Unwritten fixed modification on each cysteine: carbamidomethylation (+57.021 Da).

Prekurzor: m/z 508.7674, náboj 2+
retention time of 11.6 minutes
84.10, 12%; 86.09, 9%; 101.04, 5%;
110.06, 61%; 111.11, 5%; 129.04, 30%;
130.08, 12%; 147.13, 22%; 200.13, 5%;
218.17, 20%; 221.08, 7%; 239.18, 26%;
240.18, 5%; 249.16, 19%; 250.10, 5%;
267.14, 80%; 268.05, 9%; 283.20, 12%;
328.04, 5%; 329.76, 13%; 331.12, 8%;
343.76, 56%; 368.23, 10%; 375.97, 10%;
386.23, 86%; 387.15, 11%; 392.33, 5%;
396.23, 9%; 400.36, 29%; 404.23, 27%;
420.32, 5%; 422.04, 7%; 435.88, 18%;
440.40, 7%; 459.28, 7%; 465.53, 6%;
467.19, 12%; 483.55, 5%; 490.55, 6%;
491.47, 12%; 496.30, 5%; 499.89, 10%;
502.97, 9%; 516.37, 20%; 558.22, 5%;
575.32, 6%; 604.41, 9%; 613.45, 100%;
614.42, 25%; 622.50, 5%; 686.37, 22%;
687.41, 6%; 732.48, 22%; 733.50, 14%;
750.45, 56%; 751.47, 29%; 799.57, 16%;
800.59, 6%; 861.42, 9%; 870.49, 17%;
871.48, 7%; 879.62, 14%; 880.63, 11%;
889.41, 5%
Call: HEHPGQLAK
Conf.: confident
Modified residues: none
Elemental formula: C44H69N15O13
Theoretical neutral mass: 1015.5199 Da
Matched intensity: 73%
Bonds covered: 8 of 8
Protein's organism: Toxoplasma gondii
Measured neutral mass: 1015.520 Da
Peak annotations:
84.10, 12% [?]; 86.09, 9% [Imm-L/I]; 101.04, 5% [?];
110.06, 61% [?]; 111.11, 5% [?]; 129.04, 30% [y1-H2O];
130.08, 12% [?]; 147.13, 22% [y1]; 200.13, 5% [y2-H2O];
218.17, 20% [y2]; 221.08, 7% [?]; 239.18, 26% [a2];
240.18, 5% [?]; 249.16, 19% [b2-H2O]; 250.10, 5% [?];
267.14, 80% [b2]; 268.05, 9% [?]; 283.20, 12% [?];
328.04, 5% [?]; 329.76, 13% [?]; 331.12, 8% [?];
343.76, 56% [b6^2]; 368.23, 10% [?]; 375.97, 10% [y7^2];
386.23, 86% [b3-H2O]; 387.15, 11% [b3-H2O 13C]; 392.33, 5% [?];
396.23, 9% [?]; 400.36, 29% [b7^2]; 404.23, 27% [b3];
420.32, 5% [?]; 422.04, 7% [?]; 435.88, 18% [b8^2];
440.40, 7% [y8^2]; 459.28, 7% [y4]; 465.53, 6% [?];
467.19, 12% [?]; 483.55, 5% [?]; 490.55, 6% [?];
491.47, 12% [?]; 496.30, 5% [?]; 499.89, 10% [precursor-H2O^2];
502.97, 9% [?]; 516.37, 20% [y5]; 558.22, 5% [b5];
575.32, 6% [?]; 604.41, 9% [?]; 613.45, 100% [y6];
614.42, 25% [y6 13C]; 622.50, 5% [?]; 686.37, 22% [b6];
687.41, 6% [b6 13C]; 732.48, 22% [y7-H2O]; 733.50, 14% [?];
750.45, 56% [y7]; 751.47, 29% [y7 13C]; 799.57, 16% [b7];
800.59, 6% [b7 13C]; 861.42, 9% [?]; 870.49, 17% [b8];
871.48, 7% [b8 13C]; 879.62, 14% [y8]; 880.63, 11% [?];
889.41, 5% [?]

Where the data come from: The sample material stems from Toxoplasma gondii. The digestion used trypsin. MS used: Orbitrap Eclipse. Low-resolution MS/MS; allow 0.5 m/z on fragment masses.